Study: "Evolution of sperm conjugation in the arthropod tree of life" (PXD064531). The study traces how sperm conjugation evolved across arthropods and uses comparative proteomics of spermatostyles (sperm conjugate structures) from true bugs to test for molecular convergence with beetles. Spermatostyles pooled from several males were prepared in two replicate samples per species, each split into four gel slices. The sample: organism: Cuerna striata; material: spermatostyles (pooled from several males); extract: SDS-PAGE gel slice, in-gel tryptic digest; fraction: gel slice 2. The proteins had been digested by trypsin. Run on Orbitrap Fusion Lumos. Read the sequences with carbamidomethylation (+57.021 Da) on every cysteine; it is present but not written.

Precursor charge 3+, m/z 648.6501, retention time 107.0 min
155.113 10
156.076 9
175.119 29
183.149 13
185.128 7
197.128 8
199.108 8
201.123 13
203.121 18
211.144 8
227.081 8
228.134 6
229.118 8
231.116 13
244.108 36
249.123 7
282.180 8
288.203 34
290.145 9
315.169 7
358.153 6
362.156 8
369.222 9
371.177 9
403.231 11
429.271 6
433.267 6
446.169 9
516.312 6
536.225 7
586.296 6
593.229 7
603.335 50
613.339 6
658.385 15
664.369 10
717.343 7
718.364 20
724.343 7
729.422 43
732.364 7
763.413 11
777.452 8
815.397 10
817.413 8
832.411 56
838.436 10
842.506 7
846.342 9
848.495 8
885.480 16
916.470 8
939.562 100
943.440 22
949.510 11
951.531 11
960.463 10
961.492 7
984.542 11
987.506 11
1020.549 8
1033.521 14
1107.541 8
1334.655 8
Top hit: VMFTMLNFQNDSLIDR
Probability correct: 99%
Elemental formula: C85H134N22O26S2; Calculated mass: 1942.9281 Da; Cleavages seen: 11 of 15; Source protein: EF-hand domain-containing protein (g.13584, A0A1B6FE75); Precursor neutral mass: 1942.928 Da
Annotation: {"175.119": "y1", "203.121": "a2", "231.116": "b2", "290.145": "y2", "403.231": "y3", "516.312": "y4", "603.335": "y5", "718.364": "y6", "724.343": "y12-H2O++", "815.397": "y7-NH3", "832.411": "y7", "943.440": "y8-NH3", "960.463": "y8", "1107.541": "y9", "1334.655": "y11"}